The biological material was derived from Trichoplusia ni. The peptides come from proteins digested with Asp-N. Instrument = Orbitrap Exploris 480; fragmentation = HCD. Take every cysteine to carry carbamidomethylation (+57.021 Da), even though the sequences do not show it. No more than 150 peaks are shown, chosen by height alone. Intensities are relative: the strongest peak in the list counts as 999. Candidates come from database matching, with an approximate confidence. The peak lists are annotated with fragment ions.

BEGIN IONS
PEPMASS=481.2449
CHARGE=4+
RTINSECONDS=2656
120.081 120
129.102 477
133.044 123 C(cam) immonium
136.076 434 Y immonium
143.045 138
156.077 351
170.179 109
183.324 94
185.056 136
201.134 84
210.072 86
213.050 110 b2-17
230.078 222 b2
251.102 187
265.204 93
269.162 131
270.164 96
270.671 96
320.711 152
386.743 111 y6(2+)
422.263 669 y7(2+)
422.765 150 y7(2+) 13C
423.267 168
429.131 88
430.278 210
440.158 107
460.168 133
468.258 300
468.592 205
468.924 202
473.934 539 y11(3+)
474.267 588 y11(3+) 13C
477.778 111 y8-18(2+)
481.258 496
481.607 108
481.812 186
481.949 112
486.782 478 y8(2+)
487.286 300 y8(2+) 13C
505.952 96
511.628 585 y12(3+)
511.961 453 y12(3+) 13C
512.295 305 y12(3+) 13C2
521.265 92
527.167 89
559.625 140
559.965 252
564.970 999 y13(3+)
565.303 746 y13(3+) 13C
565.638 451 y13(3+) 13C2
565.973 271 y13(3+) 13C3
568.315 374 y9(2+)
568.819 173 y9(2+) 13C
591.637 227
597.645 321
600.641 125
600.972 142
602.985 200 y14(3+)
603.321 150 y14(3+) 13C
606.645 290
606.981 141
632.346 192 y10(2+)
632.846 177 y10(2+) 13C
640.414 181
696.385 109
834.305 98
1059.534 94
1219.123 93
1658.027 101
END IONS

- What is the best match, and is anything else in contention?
  DNCLRQYEAERLKAR
How sure: near certain